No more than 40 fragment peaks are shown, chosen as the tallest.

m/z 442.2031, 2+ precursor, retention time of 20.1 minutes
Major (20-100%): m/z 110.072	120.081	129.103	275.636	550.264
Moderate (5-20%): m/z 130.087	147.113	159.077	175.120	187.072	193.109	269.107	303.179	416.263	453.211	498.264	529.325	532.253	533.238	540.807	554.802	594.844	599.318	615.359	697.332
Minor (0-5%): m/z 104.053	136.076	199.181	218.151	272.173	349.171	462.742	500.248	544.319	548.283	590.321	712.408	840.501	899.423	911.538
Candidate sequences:
1. DAFPYDR (99%)
PTMs: none
Share of listed intensity explained: 59%
Backbone bonds with an ion: 4 of 6
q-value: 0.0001
Precursor neutral mass: 882.392 Da
Matched peaks: 120.081 is immonium F, 136.076 is immonium Y, 159.077 is a2, 175.120 is y1, 187.072 is b2, 275.636 is y4++, 349.171 is y5++, 453.211 is y3, 532.253 is y4-H2O, 533.238 is y4-NH3, 550.264 is y4, 697.332 is y5
Probably co-isolated: KGNAEVLAQLGAR, 3+, precursor 442.92. Ions: 303.179 is y3, 416.263 is y4, 500.248 is b5, 544.319 is y5, 599.318 is b6, 615.359 is y6

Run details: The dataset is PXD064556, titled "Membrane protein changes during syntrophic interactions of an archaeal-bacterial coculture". Organisms in this study: Nitratidesulfovibrio vulgaris str. Hildenborough and Methanococcus maripaludis S2. Sample conditions: material: whole cells; medium: CCMA medium, anaerobic, 37 °C; time: stationary phase. Enzyme used for proteolysis: trypsin. Measured on Orbitrap Exploris 480 (HCD).